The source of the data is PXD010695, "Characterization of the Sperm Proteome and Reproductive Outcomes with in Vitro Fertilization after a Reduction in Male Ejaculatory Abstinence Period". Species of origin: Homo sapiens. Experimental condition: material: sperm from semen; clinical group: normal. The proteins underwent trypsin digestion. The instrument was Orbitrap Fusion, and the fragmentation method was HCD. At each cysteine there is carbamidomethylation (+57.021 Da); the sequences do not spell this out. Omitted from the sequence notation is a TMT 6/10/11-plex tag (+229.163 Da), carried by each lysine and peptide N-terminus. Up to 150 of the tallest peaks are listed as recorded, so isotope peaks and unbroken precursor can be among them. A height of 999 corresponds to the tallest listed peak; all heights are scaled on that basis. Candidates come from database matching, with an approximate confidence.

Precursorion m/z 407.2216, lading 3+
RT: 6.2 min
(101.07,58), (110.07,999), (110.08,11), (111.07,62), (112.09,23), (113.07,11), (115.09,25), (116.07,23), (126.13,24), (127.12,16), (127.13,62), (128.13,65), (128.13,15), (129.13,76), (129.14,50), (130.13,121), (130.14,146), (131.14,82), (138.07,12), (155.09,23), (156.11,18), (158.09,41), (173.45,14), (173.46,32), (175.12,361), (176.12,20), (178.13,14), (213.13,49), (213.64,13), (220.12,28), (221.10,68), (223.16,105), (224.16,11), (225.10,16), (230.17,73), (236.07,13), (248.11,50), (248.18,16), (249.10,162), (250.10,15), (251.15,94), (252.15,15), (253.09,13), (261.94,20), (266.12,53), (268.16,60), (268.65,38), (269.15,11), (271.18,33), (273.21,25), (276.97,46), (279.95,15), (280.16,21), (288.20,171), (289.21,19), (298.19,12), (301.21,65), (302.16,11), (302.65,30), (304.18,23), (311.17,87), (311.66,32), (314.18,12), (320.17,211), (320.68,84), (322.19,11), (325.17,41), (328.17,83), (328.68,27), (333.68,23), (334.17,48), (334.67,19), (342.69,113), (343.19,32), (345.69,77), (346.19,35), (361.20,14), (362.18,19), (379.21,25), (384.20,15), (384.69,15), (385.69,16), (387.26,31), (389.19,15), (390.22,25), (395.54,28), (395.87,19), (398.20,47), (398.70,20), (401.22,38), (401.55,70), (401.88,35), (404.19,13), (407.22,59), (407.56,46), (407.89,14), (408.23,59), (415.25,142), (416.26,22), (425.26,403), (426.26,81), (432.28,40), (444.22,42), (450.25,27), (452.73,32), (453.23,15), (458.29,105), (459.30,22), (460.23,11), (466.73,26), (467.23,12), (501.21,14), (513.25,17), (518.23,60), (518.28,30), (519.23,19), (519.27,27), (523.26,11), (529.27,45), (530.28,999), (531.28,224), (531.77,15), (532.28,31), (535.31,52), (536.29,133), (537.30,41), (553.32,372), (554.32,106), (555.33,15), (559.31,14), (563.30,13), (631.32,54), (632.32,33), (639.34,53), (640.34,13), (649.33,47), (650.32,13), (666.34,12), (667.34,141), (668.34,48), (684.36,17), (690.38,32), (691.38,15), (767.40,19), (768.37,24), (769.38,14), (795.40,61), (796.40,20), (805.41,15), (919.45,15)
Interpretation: ANDHQHIR
P(correct): 99%
Mods: only the fixed ones | Calculated monoisotopic mass: 1218.6421 Da | Precursor error: +0.7 ppm | Share of listed intensity explained: 74% | Backbone bonds with an ion: 7 of 7 | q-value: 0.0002 | Protein: Galactose-1-phosphate uridylyltransferase (GALT, P07902) | Protein positions: 26-33 | Precursor neutral mass: 1218.643 Da | Stretches of unproven order: none
Explained peaks:
175.12  y(1)
288.20  y(2)
425.26  y(3)
213.13  y(3)++
553.32  y(4)
690.38  y(5)
345.69  y(5)++
805.41  y(6)
919.45  y(7)
460.23  y(7)++
301.21  b(1)
415.25  b(2)
530.28  b(3)
667.34  b(4)
334.17  b(4)++
795.40  b(5)
398.20  b(5)++
466.73  b(6)++
158.09  y(1)-NH3
271.18  y(2)-NH3
535.31  y(4)-H2O
536.29  y(4)-NH3
268.65  y(4)-NH3++
513.25  b(3)-NH3
649.33  b(4)-H2O
325.17  b(4)-H2O++
389.19  b(5)-H2O++
273.21  a(1)
387.26  a(2)
639.34  a(4)
767.40  a(5)
401.22  p-H2O+++
401.55  p-NH3+++
407.22  p+++
223.16  internal HI-CO
225.10  internal DH-CO
251.15  internal HI
253.09  internal DH
266.12  internal HQ
379.21  internal QHI
101.07  Q immonium
110.07  H immonium
112.09  R-NH3 immonium
230.17  tag ion
126.13  reporter
127.12  reporter
127.13  reporter
128.13  reporter
128.13  reporter
129.13  reporter
129.14  reporter
130.13  reporter
130.14  reporter
131.14  reporter
111.07  H immonium iso1
176.12  y(1) iso1
213.64  y(3)++ iso1
224.16  internal HI-CO iso1
252.15  internal HI iso1
269.15  y(4)-NH3++ iso1
289.21  y(2) iso1
334.67  b(4)++ iso1
346.19  y(5)++ iso1
398.70  b(5)++ iso1
401.88  p-NH3+++ iso1
407.56  p+++ iso1
407.89  p+++ iso2
416.26  b(2) iso1
426.26  y(3) iso1
467.23  b(6)++ iso1
531.28  b(3) iso1
532.28  b(3) iso2
537.30  y(4)-NH3 iso1
554.32  y(4) iso1
555.33  y(4) iso2
640.34  a(4) iso1
650.32  b(4)-H2O iso1
668.34  b(4) iso1
691.38  y(5) iso1
796.40  b(5) iso1